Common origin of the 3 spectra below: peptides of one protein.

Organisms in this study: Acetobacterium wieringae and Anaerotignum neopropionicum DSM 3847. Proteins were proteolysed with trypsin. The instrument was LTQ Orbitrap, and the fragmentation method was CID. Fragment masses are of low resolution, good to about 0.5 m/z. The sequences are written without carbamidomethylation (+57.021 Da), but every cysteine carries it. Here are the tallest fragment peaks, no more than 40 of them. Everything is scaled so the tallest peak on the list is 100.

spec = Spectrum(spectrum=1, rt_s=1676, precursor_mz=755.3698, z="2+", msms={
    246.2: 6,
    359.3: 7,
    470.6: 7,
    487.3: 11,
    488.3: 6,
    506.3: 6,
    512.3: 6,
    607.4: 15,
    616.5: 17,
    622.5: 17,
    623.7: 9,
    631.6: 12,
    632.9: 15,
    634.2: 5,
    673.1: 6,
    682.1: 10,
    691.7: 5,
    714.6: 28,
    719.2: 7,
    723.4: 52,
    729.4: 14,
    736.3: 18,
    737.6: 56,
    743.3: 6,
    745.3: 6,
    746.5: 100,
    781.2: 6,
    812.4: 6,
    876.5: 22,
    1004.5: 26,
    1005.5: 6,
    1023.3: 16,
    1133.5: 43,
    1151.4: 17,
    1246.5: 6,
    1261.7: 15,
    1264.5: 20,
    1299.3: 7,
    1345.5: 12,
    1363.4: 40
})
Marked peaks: [(246.2, "y2"), (359.3, "y3"), (487.3, "y4"), (506.3, "b4"), (616.5, "y5"), (622.5, "y10-H2O²⁺"), (631.6, "y10²⁺"), (634.2, "b5"), (682.1, "y11²⁺"), (729.4, "y6"), (746.5, "p-H2O²⁺"), (781.2, "b6"), (876.5, "y7"), (1004.5, "y8"), (1005.5, "y8 isotope"), (1023.3, "b8"), (1133.5, "y9"), (1151.4, "b9"), (1246.5, "b10-H2O"), (1261.7, "y10"), (1264.5, "b10"), (1345.5, "b11-H2O"), (1363.4, "b11")]
Putative IDs: {"M(ox)TQEQM(ox)LEQIVK": 0.99}

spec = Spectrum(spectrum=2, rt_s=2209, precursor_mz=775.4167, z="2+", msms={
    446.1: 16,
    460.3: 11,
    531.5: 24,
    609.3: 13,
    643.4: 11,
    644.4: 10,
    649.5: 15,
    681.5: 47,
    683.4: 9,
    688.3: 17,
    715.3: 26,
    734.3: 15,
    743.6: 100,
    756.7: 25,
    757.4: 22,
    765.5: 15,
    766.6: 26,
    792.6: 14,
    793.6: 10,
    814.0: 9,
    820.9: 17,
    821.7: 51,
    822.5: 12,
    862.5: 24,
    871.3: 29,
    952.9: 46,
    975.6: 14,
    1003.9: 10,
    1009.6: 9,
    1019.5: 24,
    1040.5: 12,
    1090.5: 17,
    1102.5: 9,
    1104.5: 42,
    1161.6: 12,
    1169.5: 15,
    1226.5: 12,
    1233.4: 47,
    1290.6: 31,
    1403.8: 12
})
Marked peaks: [(446.1, "b4"), (460.3, "y4"), (531.5, "y5"), (681.5, "y12²⁺"), (688.3, "b6"), (715.3, "y7"), (766.6, "p-H2O²⁺"), (862.5, "y8"), (975.6, "y9"), (1019.5, "b9"), (1090.5, "b10"), (1104.5, "y10"), (1161.6, "b11"), (1233.4, "y11"), (1290.6, "b12"), (1403.8, "b13")]
Putative IDs: {"STKEELM(ox)AIAAELK": 0.99}

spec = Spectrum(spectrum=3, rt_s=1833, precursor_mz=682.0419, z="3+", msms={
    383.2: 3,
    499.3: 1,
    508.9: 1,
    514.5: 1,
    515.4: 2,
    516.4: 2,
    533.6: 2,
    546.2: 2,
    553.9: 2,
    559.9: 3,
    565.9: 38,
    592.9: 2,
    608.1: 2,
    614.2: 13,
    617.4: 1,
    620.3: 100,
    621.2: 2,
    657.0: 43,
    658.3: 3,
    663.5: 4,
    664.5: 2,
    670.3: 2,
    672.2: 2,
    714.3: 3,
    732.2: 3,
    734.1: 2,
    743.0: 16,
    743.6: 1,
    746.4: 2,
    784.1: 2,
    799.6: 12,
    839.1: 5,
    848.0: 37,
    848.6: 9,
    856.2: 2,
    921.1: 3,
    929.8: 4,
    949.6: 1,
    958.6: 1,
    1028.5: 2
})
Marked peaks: [(565.9, "y16³⁺"), (592.9, "y11²⁺"), (614.2, "y17-H2O³⁺ or b17³⁺"), (620.3, "y17³⁺"), (657.0, "y12²⁺"), (672.2, "y7-NH3"), (732.2, "b7"), (743.0, "y14²⁺"), (799.6, "y15²⁺"), (839.1, "y16-H2O²⁺"), (848.0, "y16²⁺"), (929.8, "y17²⁺"), (1028.5, "y10")]
Putative IDs: {"ADYPIGDKRPELILSATGK": 0.99}

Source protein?
Diol dehydratase small subunit (pduE, A0A1F2PGS5, Acetobacterium wieringae).

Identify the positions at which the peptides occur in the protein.
MTQEQMLEQIVK (1-12), ADYPIGDKRPELILSATGK (35-53), STKEELMAIAAELK (125-138).

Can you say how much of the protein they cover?
27% (45 of 167 residues).